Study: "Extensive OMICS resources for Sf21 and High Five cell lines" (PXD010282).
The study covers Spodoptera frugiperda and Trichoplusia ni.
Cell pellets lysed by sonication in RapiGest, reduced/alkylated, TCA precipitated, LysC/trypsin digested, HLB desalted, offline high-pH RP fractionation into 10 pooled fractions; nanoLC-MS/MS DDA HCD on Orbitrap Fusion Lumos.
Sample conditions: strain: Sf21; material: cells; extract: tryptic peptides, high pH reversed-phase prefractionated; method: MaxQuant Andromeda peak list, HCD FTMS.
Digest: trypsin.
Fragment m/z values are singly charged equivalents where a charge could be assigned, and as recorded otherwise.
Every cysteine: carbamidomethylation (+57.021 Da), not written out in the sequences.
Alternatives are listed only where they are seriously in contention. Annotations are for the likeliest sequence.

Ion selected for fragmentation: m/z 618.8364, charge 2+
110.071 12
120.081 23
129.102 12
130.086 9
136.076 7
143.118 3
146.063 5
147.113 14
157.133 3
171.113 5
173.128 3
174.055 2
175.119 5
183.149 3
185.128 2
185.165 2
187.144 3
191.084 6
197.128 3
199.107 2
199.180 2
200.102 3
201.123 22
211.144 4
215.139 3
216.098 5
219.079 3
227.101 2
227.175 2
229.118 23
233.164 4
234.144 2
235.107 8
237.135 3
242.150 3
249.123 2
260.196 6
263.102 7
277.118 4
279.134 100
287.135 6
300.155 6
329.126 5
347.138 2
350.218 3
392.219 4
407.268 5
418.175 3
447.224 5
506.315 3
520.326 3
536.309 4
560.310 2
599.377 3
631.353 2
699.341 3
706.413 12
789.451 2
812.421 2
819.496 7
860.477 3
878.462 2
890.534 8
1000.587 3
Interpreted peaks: {"120.081": "imm. F", "129.102": "y1-H2O", "130.086": "y1-NH3", "147.113": "y1", "191.084": "a2", "219.079": "b2", "242.150": "int ALG", "260.196": "y2", "287.135": "int SQA", "300.155": "int GLE", "329.126": "b3-H2O", "347.138": "b3", "407.268": "y3", "418.175": "b4", "447.224": "int GLEF", "536.309": "y4", "706.413": "y6", "819.496": "y7", "890.534": "y8", "1000.587": "y9-H2O"}
Shortlist: {"MSQALGLEFIK": 0.99}
Mods: none | Elemental formula: C56H93N13O16S | Monoisotopic mass: 1235.6584 Da | Matched intensity: 33% | Bonds covered: 8 of 10 | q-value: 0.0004